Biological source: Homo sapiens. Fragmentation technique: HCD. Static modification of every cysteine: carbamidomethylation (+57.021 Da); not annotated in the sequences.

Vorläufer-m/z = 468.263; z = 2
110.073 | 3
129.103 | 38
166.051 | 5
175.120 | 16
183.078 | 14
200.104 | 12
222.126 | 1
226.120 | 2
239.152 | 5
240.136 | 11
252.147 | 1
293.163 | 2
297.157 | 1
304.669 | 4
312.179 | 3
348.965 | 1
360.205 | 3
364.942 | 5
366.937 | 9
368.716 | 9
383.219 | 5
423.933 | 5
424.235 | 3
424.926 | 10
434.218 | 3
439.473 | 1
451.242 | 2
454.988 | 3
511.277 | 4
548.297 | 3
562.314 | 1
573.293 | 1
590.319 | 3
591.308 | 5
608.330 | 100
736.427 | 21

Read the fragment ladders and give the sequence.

The precursor at m/z 468.263 with charge 2+ has a neutral mass of 934.511 Da.

y series read C-terminus first; origin at water plus a proton (19.018):
y1 175.120: +156.102 = R
y2 312.179: +137.059 = H
y3 383.219: +71.040 = A
y4 511.277: +128.058 = Q
y5 608.330: +97.053 = P
y6 736.427: +128.097 = K
Spacing between the final y ion and MH+: 199.09 = a gap that may be A + Q (this step gives no order)

Putting the steps together: (199.09 Da)KPQAHR. This is not a full sequence.

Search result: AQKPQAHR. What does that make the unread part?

199.09 Da is AQ, whose residues add up to 199.096.
Whole peptide: calculated 934.510 Da, measured 934.511.

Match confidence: near certain, 99%
Assignments: [(608.330, "y5"), (736.427, "y6"), (175.120, "y1"), (183.078, "b2-NH3"), (200.104, "b2"), (368.716, "y6++"), (591.308, "y5-NH3"), (383.219, "y3"), (304.669, "y5++"), (511.277, "y4"), (434.218, "internal PQAH"), (312.179, "y2"), (110.073, "imm. H"), (424.235, "y7-NH3++"), (360.205, "y6-NH3++"), (226.120, "internal PQ"), (297.157, "internal PQA")]